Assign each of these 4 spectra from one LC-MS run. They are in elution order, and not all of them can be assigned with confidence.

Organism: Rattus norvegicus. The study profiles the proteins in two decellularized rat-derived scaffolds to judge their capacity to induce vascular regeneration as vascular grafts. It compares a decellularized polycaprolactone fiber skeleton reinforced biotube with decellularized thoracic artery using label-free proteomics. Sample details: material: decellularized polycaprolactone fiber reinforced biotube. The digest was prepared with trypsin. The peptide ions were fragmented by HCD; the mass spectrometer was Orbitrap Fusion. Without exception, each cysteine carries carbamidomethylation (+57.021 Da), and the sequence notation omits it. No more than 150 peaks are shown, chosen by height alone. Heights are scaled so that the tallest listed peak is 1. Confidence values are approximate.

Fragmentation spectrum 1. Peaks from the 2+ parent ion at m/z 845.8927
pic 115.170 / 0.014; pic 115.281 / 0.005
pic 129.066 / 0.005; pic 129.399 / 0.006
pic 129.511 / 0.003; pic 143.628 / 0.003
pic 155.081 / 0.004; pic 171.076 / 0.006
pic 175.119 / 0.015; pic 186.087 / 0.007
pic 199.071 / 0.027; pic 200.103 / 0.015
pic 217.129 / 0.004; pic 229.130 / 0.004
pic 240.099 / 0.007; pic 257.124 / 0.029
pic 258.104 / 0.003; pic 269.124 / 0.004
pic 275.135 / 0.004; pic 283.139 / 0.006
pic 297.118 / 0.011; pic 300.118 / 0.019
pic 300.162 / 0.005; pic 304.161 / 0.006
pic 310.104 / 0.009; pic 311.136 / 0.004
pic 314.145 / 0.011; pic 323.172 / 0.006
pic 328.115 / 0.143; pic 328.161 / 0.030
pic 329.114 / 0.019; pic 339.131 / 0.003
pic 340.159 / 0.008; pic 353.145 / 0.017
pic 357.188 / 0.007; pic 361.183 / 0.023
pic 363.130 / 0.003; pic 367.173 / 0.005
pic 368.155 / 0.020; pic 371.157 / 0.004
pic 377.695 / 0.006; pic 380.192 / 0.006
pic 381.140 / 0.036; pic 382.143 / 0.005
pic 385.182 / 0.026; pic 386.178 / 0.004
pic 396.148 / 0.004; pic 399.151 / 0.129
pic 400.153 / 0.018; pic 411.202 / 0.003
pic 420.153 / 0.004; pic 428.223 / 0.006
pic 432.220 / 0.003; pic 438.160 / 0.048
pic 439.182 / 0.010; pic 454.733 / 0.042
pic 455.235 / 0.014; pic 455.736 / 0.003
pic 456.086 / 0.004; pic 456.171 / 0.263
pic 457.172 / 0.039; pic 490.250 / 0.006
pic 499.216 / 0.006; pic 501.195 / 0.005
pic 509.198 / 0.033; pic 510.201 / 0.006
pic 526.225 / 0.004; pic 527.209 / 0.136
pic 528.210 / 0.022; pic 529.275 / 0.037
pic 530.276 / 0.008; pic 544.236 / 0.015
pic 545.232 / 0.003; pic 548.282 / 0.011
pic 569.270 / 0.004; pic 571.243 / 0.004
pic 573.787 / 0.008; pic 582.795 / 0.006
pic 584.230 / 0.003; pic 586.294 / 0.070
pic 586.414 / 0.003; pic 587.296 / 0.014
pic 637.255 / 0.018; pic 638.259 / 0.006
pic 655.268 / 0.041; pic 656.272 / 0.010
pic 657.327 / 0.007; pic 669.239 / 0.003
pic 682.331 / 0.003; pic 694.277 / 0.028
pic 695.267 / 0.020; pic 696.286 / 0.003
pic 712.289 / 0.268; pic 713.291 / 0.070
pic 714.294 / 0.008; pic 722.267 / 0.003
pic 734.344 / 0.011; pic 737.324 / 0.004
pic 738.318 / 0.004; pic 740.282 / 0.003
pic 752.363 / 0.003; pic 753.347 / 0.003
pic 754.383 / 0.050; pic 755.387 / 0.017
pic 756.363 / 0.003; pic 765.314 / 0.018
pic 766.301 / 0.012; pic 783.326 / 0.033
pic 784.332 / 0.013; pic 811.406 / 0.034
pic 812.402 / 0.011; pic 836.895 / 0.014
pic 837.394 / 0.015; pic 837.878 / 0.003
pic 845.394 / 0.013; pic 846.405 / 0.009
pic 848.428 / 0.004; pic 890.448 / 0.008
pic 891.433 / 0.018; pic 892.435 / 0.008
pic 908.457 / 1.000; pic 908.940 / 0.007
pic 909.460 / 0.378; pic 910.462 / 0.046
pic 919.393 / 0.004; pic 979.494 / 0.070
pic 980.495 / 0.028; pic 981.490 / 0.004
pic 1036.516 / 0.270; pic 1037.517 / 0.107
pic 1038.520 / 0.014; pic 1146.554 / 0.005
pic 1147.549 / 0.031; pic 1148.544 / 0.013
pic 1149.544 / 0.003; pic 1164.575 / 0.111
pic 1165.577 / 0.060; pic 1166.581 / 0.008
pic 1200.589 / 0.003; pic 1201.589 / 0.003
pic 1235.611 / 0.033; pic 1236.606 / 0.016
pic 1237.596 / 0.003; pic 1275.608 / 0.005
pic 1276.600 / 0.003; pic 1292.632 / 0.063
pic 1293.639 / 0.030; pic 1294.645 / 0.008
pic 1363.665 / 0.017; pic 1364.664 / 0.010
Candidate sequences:
- (+26.02)-DGEAGAQGAPGPAGPAGER - 0.85
- none of these - 0.15
Bond coverage: 17 of 18 | Source protein: Collagen alpha-1(I) chain (Col1a1, P02454) | Position in protein: 602-620
Marked peaks: 175.119 = y1 | 304.161 = y2 | 361.183 = y3 | 432.220 = y4 | 529.275 = y5 | 586.294 = y6 | 657.327 = y7 | 754.383 = y8 | 811.406 = y9 | 908.457 = y10 | 454.733 = y10++ | 979.494 = y11 | 490.250 = y11++ | 1036.516 = y12 | 1164.575 = y13 | 582.795 = y13++ | 1235.611 = y14 | 1292.632 = y15 | 1363.665 = y16 | 199.071 = b2 | 328.115 = b3 | 399.151 = b4 | 456.171 = b5 | 527.209 = b6 | 655.268 = b7 | 712.289 = b8 | 783.326 = b9 | 569.270 = y6-NH3 | 890.448 = y10-H2O | 891.433 = y10-NH3 | 1146.554 = y13-H2O | 1147.549 = y13-NH3 | 573.787 = y13-H2O++ | 1275.608 = y15-NH3 | 310.104 = b3-H2O | 381.140 = b4-H2O | 438.160 = b5-H2O | 509.198 = b6-H2O | 637.255 = b7-H2O | 694.277 = b8-H2O | 695.267 = b8-NH3 | 765.314 = b9-H2O | 766.301 = b9-NH3 | 919.393 = b11-H2O | 171.076 = a2 | 300.118 = a3 | 371.157 = a4 | 499.216 = a6 | 129.066 = internal AG | 155.081 = internal PG | 186.087 = internal QG | 200.103 = internal AQ | 257.124 = internal GAQ | 283.139 = internal GAPG | 314.145 = internal GAQG | 323.172 = internal APGP | 328.161 = internal AGAQ | 380.192 = internal PGPAG | 382.143 = b4-H2O M+1 | 400.153 = b4 M+1 | 455.235 = y10++ M+1 | 455.736 = y10++ M+2 | 457.172 = b5 M+1 | 510.201 = b6-H2O M+1 | 528.210 = b6 M+1 | 530.276 = y5 M+1 | 587.296 = y6 M+1 | 638.259 = b7-H2O M+1 | 656.272 = b7 M+1 | 713.291 = b8 M+1 | 714.294 = b8 M+2 | 755.387 = y8 M+1 | 784.332 = b9 M+1 | 812.402 = y9 M+1 | 892.435 = y10-NH3 M+1 | 909.460 = y10 M+1 | 910.462 = y10 M+2 | 980.495 = y11 M+1 | 981.490 = y11 M+2 | 1037.517 = y12 M+1 | 1038.520 = y12 M+2 | 1148.544 = y13-NH3 M+1 | 1149.544 = y13-NH3 M+2 | 1165.577 = y13 M+1 | 1166.581 = y13 M+2 | 1236.606 = y14 M+1 | 1293.639 = y15 M+1 | 1294.645 = y15 M+2 | 1364.664 = y16 M+1

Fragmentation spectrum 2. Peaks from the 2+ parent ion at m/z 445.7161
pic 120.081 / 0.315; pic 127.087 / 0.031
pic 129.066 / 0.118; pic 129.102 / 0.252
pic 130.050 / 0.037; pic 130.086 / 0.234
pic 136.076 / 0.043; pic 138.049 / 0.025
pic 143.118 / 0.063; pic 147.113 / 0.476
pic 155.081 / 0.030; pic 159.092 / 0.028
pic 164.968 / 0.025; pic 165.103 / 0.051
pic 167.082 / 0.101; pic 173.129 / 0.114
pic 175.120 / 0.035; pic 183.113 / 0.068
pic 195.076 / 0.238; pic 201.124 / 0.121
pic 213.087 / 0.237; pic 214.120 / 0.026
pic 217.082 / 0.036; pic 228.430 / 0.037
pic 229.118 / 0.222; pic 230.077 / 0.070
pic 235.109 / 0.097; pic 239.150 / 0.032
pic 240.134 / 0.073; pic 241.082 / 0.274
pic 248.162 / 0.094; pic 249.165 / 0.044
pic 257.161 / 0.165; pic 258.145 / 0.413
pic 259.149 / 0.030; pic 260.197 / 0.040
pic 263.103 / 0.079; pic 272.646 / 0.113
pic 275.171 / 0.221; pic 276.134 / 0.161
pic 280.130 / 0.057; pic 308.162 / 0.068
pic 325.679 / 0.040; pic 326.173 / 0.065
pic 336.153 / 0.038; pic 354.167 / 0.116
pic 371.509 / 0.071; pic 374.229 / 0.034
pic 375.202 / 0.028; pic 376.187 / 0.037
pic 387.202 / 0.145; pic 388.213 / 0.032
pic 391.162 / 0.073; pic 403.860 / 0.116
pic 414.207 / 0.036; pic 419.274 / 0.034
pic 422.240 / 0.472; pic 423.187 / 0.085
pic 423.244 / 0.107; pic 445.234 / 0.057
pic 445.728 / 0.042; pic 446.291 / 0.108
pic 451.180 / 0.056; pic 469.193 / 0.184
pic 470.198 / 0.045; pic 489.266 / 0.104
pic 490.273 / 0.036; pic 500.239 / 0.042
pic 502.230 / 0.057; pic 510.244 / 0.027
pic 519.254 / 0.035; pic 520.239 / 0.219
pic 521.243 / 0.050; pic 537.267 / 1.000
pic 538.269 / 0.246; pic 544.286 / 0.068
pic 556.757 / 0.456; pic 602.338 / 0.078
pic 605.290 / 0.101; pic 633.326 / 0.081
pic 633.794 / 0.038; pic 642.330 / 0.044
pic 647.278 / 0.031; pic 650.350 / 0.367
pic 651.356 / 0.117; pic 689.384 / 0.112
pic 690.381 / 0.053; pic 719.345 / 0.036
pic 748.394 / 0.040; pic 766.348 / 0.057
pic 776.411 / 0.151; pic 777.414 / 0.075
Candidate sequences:
- EE(-18.01)LDFQK - 0.50
- E(-18.01)ELDFQK - 0.40
Same sequence; the site is what is uncertain.
Marked peaks, taking the likeliest candidate: 147.113 = y1 | 275.171 = y2 | 422.240 = y3 | 537.267 = y4 | 650.350 = y5 | 325.679 = y5++ | 241.082 = b2 | 354.167 = b3 | 469.193 = b4 | 129.102 = y1-H2O | 130.086 = y1-NH3 | 257.161 = y2-H2O | 258.145 = y2-NH3 | 519.254 = y4-H2O | 520.239 = y4-NH3 | 633.326 = y5-NH3 | 336.153 = b3-H2O | 451.180 = b4-H2O | 213.087 = a2 | 326.173 = a3 | 201.124 = internal LD-CO | 229.118 = internal LD | 235.109 = internal DF-CO | 263.103 = internal DF | 276.134 = internal FQ | 376.187 = internal LDF | 391.162 = internal DFQ | 120.081 = imm. F | 259.149 = y2-NH3 M+1 | 423.244 = y3 M+1 | 470.198 = b4 M+1 | 521.243 = y4-NH3 M+1 | 538.269 = y4 M+1 | 651.356 = y5 M+1

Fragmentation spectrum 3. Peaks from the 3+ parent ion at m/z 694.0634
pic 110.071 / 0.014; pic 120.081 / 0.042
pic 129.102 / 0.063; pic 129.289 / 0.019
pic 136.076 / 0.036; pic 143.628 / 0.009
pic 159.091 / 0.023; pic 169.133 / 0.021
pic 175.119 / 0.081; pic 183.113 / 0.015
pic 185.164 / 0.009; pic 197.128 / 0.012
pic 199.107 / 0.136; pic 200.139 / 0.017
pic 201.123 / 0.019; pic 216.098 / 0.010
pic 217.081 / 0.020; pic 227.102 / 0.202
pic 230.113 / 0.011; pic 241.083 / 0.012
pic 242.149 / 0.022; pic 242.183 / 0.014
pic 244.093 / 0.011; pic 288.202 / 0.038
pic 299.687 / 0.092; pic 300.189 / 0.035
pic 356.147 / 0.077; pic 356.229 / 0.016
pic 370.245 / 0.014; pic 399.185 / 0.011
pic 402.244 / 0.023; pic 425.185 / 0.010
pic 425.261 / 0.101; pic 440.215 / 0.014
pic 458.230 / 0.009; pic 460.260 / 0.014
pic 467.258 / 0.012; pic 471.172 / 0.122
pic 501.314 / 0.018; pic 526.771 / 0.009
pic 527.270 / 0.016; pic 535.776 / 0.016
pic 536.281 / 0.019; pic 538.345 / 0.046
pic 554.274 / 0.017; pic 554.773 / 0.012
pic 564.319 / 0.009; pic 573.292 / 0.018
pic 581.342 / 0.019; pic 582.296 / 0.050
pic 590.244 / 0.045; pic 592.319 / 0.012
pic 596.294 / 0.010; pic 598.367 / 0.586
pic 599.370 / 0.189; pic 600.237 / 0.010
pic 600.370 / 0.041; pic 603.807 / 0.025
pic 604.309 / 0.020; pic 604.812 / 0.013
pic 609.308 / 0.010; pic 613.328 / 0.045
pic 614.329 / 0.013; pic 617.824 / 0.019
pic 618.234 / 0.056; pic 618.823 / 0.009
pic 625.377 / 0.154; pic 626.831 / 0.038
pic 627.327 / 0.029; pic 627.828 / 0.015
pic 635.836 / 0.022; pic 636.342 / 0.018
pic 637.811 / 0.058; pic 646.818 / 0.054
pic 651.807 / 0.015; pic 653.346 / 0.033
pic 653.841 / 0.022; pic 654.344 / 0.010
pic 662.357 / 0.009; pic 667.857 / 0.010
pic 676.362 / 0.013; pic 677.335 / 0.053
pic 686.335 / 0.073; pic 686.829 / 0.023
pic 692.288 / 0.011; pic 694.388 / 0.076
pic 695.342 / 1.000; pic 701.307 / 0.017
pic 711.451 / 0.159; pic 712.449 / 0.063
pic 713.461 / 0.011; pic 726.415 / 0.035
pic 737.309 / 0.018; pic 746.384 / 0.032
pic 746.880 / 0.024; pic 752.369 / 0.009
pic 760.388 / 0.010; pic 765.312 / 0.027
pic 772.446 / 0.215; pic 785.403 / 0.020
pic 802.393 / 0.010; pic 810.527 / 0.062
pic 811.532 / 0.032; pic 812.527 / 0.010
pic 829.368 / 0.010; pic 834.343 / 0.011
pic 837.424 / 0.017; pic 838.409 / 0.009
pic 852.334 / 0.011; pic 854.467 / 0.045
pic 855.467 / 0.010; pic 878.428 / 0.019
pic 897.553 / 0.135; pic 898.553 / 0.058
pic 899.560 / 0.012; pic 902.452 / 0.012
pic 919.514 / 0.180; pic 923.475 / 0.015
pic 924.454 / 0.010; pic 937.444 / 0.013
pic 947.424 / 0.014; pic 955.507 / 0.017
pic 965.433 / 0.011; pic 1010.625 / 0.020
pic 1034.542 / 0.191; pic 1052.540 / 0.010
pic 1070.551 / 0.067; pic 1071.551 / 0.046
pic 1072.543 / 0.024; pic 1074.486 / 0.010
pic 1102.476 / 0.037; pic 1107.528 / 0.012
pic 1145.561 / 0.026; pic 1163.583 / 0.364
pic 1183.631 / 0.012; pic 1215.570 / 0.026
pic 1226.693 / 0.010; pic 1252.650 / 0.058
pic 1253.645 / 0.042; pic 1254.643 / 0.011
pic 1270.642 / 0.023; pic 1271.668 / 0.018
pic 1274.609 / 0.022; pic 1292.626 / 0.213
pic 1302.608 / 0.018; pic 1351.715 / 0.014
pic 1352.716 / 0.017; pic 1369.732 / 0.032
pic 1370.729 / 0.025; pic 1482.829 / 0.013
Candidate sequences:
- KIQN(+0.98)QLQTDLSVIPVINR - 0.70
- KIQNQ(+0.98)LQTDLSVIPVINR - 0.25
Same sequence; the site is what is uncertain.
Source protein: Aminopeptidase N (Anpep, P15684) | Position in protein: 640-657
Marked peaks, taking the likeliest candidate: 175.119 = y1 | 402.244 = y3 | 501.314 = y4 | 598.367 = y5 | 299.687 = y5++ | 711.451 = y6 | 356.229 = y6++ | 810.527 = y7 | 897.553 = y8 | 1010.625 = y9 | 1226.693 = y11 | 242.183 = b2 | 370.245 = b3 | 613.328 = b5 | 726.415 = b6 | 854.467 = b7 | 955.507 = b8 | 1070.551 = b9 | 535.776 = b9++ | 1183.631 = b10 | 592.319 = b10++ | 635.836 = b11++ | 1369.732 = b12 | 1482.829 = b13 | 581.342 = y5-NH3 | 467.258 = b4-H2O | 1052.540 = b9-H2O | 526.771 = b9-H2O++ | 527.270 = b9-NH3++ | 1252.650 = b11-H2O | 626.831 = b11-H2O++ | 1351.715 = b12-H2O | 1352.716 = b12-NH3 | 676.362 = b12-H2O++ | 300.189 = y5++ M+1 | 536.281 = b9++ M+1 | 599.370 = y5 M+1 | 600.370 = y5 M+2 | 614.329 = b5 M+1 | 627.327 = b11-H2O++ M+1 | 627.828 = b11-H2O++ M+2 | 636.342 = b11++ M+1 | 712.449 = y6 M+1 | 811.532 = y7 M+1 | 855.467 = b7 M+1 | 898.553 = y8 M+1 | 899.560 = y8 M+2 | 1071.551 = b9 M+1 | 1253.645 = b11-H2O M+1 | 1254.643 = b11-H2O M+2 | 1370.729 = b12 M+1

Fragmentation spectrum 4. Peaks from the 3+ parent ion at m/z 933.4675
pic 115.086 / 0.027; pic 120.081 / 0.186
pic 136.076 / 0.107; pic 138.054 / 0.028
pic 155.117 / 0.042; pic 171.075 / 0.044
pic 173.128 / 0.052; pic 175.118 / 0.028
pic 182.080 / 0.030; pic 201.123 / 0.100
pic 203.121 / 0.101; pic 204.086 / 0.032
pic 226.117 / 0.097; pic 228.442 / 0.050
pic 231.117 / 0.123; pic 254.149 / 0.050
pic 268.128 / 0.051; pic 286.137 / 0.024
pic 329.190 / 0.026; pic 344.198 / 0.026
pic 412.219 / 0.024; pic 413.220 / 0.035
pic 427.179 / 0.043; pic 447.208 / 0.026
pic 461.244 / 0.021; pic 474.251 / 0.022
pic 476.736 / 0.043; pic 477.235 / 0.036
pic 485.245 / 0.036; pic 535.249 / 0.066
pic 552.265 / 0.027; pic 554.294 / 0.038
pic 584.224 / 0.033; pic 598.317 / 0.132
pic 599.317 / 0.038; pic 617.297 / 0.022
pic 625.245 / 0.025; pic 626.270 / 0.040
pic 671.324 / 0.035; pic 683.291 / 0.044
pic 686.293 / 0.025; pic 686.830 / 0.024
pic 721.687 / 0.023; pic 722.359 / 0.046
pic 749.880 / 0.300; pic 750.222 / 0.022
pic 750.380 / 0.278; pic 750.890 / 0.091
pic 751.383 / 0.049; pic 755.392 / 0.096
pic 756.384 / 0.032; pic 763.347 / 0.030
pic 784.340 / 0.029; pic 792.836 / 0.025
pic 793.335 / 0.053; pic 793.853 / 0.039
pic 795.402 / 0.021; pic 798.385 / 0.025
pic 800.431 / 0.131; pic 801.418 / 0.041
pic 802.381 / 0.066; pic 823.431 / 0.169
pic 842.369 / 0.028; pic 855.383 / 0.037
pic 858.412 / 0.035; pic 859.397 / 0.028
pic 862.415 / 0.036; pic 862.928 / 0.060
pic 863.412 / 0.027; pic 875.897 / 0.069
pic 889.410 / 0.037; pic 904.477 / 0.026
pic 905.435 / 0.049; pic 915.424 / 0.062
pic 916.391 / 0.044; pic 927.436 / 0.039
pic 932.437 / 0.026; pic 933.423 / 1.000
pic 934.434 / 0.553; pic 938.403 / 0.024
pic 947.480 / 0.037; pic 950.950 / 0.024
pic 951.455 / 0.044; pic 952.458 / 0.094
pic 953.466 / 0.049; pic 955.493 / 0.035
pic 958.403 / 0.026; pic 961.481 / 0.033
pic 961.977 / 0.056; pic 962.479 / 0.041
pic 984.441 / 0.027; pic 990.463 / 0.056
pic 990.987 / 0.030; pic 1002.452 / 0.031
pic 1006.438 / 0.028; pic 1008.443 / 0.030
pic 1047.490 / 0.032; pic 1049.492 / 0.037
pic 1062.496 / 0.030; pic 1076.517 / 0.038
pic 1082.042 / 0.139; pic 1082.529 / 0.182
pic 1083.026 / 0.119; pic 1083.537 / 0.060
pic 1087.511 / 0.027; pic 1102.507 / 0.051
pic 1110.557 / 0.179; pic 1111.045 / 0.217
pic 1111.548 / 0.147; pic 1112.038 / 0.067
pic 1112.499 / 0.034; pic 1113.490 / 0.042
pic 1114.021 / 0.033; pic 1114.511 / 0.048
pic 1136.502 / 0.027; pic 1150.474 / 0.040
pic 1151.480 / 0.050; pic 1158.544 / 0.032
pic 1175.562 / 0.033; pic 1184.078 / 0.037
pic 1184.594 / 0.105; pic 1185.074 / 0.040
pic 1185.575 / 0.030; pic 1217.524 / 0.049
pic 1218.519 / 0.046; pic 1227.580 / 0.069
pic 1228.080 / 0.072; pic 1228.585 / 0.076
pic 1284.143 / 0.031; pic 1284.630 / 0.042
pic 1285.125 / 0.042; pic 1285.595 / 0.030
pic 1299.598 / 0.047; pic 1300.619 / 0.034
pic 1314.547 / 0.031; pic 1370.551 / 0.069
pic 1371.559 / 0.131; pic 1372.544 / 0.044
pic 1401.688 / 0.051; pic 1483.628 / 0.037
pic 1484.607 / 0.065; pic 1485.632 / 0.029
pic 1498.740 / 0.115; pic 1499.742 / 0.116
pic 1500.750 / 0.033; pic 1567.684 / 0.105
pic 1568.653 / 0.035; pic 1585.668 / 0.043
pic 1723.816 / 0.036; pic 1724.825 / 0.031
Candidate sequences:
- VMLSFGPSGPTPQPPEVEFPSSRPEK isolated at M+1 - 0.85
- none of these - 0.15
Bond coverage: 12 of 25
Marked peaks: 800.431 = y7 | 947.480 = y8 | 474.251 = y8++ | 1076.517 = y9 | 1401.688 = y12 | 1498.740 = y13 | 749.880 = y13++ | 862.415 = y15++ | 961.481 = y17++ | 1082.042 = y20++ | 1110.557 = y21++ | 1184.078 = y22++ | 1227.580 = y23++ | 1284.143 = y24++ | 231.117 = b2 | 344.198 = b3 | 598.317 = y5-H2O | 952.458 = y17-H2O++ | 1175.562 = y22-NH3++ | 413.220 = b4-H2O | 617.297 = b6-H2O | 858.412 = b9-H2O | 203.121 = a2 | 927.436 = p-NH3+++ | 552.265 = internal PPEVE | 120.081 = imm. F | 599.317 = y5-H2O M+1 | 750.380 = y13++ M+1 | 961.977 = y17++ M+1 | 962.479 = y17++ M+2 | 1228.080 = y23++ M+1 | 1228.585 = y23++ M+2 | 1499.742 = y13 M+1 | 1500.750 = y13 M+2